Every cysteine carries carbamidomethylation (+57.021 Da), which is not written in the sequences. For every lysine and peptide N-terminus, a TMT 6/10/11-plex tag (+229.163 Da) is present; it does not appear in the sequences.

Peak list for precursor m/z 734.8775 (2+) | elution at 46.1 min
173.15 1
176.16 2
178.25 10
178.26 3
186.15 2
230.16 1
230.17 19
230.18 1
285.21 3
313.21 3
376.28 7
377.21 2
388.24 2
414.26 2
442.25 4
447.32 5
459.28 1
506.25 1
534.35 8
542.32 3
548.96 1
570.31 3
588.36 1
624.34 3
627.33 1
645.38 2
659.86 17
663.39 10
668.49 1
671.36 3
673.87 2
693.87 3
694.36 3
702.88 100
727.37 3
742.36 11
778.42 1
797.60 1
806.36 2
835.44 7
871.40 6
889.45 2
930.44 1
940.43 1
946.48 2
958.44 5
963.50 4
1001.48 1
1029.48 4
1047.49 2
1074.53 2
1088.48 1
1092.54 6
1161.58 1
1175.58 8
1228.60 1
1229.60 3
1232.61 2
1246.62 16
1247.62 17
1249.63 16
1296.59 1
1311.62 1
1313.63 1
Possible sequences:
#1 M(ox)EQGDESAK	secure
Bonds covered: 8 of 8 | Source protein: RNA polymerase sigma factor SigA (sigA, B8FTY1) | Organism: Desulfitobacterium hafniense | Precursor neutral mass: 1467.740 Da | Order not shown by the fragments: none
Fragment ions:
173.15 1 ?
176.16 2 ?
178.25 10 ?
178.26 3 ?
186.15 2 ?
230.16 1 ?
230.17 19 cleaved tag
230.18 1 ?
285.21 3 ?
313.21 3 ?
376.28 7 y1
377.21 2 b1
388.24 2 ?
414.26 2 ?
442.25 4 b2-CH4SO
447.32 5 y2
459.28 1 ?
506.25 1 b2
534.35 8 y3
542.32 3 ?
548.96 1 ?
570.31 3 b3-CH4SO
588.36 1 ?
624.34 3 ?
627.33 1 b4-CH4SO
645.38 2 y4-H2O
659.86 17 ?
663.39 10 y4
668.49 1 ?
671.36 3 ?
673.87 2 ?
693.87 3 ?
694.36 3 ?
702.88 100 p-CH4SO++
727.37 3 ?
742.36 11 b5-CH4SO
778.42 1 y5
797.60 1 ?
806.36 2 b5
835.44 7 y6
871.40 6 b6-CH4SO
889.45 2 ?
930.44 1 ?
940.43 1 ?
946.48 2 y7-NH3
958.44 5 b7-CH4SO
963.50 4 y7
1001.48 1 ?
1029.48 4 b8-CH4SO
1047.49 2 ?
1074.53 2 y8-H2O
1088.48 1 ?
1092.54 6 y8
1161.58 1 ?
1175.58 8 ?
1228.60 1 ?
1229.60 3 ?
1232.61 2 ?
1246.62 16 ?
1247.62 17 ?
1249.63 16 ?
1296.59 1 ?
1311.62 1 ?
1313.63 1 ?

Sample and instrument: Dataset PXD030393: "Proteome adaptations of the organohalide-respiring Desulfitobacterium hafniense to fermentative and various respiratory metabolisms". The analysed material came from Desulfitobacterium hafniense DCB-2. Conditions of this sample: strain: DCB-2; material: cells; extract: OFF-Gel peptide fraction; fraction: 01. Digestion of the proteins employed trypsin. Acquired on Orbitrap Fusion Lumos with HCD.